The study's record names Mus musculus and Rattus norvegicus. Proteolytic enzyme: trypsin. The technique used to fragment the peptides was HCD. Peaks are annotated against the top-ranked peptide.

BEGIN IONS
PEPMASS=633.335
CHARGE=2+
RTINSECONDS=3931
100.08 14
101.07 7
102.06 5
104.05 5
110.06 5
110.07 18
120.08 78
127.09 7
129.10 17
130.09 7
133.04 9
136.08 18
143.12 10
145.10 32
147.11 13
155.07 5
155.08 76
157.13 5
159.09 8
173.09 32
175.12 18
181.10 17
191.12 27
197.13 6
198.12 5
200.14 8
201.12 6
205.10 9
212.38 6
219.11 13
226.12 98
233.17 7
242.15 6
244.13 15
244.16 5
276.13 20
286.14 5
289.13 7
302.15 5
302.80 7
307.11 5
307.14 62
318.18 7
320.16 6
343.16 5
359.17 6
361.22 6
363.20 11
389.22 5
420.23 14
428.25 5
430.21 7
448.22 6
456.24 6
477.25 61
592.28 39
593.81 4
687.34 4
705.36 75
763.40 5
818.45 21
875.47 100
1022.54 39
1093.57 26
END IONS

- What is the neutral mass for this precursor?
  Result 1264.655 Da; calc: (m/z − 1.00728) × 2.

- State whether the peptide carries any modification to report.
  Yes. Modification entry: deamidation on N8 and carbamidomethylation on C11.

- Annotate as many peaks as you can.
  y1+ +K 147.11
y2+ +C[+57.0215] 307.14
y3+ +L 420.23
y4+ +G 477.25
y5+ +N[+0.9840] 592.28
y6+ +L 705.36
y7+ +I 818.45
y8+ +G 875.47
y9+ +F 1022.54
y10+ +A 1093.57
b2+ +AT 173.09
b3+ +A 244.13
b5+ +FG 448.22
y1-H2O+ 129.10
y1-NH3+ 130.09
b2-H2O+ 155.08
b3-H2O+ 226.12
b5-H2O+ 430.21
a2+ 145.10
int(AF-CO) 191.12
int(FG) 205.10
int(AF) 219.11
int(AFG) 276.13
int(LN[+0.9840]G) 286.14
int(TAF-H2O) 302.15
int(FGI) 318.18
int(TAF) 320.16
int(AFGI) 389.22
imm. F 120.08
imm. C(cam) 133.04

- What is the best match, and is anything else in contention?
  1. ATAFGILN[+0.9840]GLC[+57.0215]K (99%)